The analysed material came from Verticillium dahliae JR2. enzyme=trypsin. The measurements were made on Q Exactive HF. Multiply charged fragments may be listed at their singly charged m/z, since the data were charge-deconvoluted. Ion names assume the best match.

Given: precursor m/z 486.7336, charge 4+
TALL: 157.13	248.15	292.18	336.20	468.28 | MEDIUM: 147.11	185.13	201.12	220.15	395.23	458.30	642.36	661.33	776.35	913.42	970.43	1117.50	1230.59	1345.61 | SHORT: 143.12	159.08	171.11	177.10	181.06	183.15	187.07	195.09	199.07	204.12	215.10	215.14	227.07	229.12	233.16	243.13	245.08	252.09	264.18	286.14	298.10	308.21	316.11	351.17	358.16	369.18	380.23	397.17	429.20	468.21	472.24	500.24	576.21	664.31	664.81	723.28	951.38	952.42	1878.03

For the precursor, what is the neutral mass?
That works out to 1942.905 Da: (m/z − 1.00728) × 4.

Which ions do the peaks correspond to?
m/z 157.13: a2
m/z 1345.61: y11
m/z 1117.50: y9
m/z 185.13: b2
m/z 970.43: y8
m/z 913.42: y7
m/z 661.33: y5
m/z 147.11: y1
m/z 1230.59: y10
m/z 776.35: y6
m/z 395.23: y3
m/z 316.11: internal EDA
m/z 286.14: internal DAV
m/z 298.10: internal EDA-H2O
m/z 500.24: b5
m/z 664.81: y11-NH3²⁺
m/z 358.16: internal LED
m/z 429.20: b4
m/z 952.42: y8-H2O
m/z 664.31: y11-H2O²⁺

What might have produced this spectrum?
ALEDAVDLFGHDHEFTK (confidence 0.99)

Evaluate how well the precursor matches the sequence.
By calculation the m/z is 486.7338, which means an error of -0.4 ppm.

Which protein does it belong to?
Leukotriene A(4) hydrolase (BJF96_g2708, A0A2J8CB68), residues 345 to 361.

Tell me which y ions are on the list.
y1, y3, y5, y6, y7, y8, y9, y10 and y11.